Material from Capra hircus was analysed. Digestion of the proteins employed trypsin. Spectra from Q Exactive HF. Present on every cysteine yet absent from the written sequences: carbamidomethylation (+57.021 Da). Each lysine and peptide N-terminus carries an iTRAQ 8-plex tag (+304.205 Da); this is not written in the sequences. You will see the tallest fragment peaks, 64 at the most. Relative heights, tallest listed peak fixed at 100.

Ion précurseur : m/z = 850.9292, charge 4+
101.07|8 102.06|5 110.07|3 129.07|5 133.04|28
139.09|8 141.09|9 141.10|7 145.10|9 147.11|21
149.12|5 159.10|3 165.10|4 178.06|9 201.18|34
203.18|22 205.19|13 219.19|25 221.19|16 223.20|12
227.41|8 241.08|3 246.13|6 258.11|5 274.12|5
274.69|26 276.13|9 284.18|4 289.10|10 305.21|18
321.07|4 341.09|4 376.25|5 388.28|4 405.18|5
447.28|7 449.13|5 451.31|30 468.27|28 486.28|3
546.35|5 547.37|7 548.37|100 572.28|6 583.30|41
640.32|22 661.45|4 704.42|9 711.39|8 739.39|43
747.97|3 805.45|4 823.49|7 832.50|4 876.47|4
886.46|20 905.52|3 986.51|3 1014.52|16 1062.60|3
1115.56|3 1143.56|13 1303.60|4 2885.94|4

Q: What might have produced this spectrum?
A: {"YN[Deamidated]GVFQECCQAEDKGACLLPK": "very high, 99%"}

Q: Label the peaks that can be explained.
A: 101.07 is imm. Q, 102.06 is imm. E, 129.07 is int(GA), 133.04 is imm. C(cam), 246.13 is int(CL-CO), 258.11 is int(QE), 274.12 is int(CL), 274.69 is y2++, 276.13 is int(FQ), 289.10 is int(CQ), 305.21 is tag ion, 321.07 is int(CC), 405.18 is int(FQE), 449.13 is int(CCQ), 451.31 is y1, 468.27 is b1, 548.37 is y2, 583.30 is b2, 640.32 is b3, 661.45 is y3, 739.39 is b4, 747.97 is y8++, 886.46 is b5, 905.52 is y11++, 986.51 is a6, 1014.52 is b6, 1115.56 is a7, 1143.56 is b7, 1303.60 is b8